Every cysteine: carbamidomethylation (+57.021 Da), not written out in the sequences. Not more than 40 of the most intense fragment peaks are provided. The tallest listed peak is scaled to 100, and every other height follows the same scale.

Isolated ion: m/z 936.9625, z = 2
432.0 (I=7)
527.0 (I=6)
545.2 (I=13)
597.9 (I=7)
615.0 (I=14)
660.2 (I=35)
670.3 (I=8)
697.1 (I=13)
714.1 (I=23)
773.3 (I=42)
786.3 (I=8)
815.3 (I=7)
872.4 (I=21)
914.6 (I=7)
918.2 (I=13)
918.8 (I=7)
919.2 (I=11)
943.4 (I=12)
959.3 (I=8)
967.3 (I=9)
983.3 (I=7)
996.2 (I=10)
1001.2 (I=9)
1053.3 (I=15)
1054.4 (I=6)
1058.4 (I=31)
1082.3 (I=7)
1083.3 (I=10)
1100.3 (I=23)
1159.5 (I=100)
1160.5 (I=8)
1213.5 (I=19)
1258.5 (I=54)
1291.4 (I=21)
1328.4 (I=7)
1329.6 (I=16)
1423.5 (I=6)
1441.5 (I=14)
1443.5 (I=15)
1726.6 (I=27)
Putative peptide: DADQNAVTDAVLDLDAVK
Conf.: 99%
PTMs: none | Elemental formula: C78H129N21O32 | Calculated mass: 1871.9113 Da | Stretches of unproven order: D1-D3, D15-V17
Peak labels:
y11: 1159.5
y12: 1258.5
y7: 773.3
y6: 660.2
y10: 1058.4
b17: 1726.6
b11: 1100.3
b7: 714.1
y8: 872.4
b12: 1213.5
y13: 1329.6
y14: 1443.5
b6: 615.0
b14: 1441.5
y5: 545.2
b7-17: 697.1
y9: 943.4
b11-17: 1083.3
b10: 1001.2
y11 M+1: 1160.5
y15^2+: 786.3
y4: 432.0
b6-17: 597.9
b13: 1328.4
b10-18: 983.3
b8: 815.3
b11-18: 1082.3
b14-18: 1423.5
b5-17: 527.0

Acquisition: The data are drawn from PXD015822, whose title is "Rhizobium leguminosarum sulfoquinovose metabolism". Species sampled: Rhizobium cf. leguminosarum. Conditions of this sample: material: whole cell lysate; treatment: sulfoquinovose. Proteins were subjected to digestion with trypsin. Mass spectrometer LTQ Orbitrap Elite, fragmentation CID. Low-resolution MS/MS; allow 0.5 m/z on fragment masses.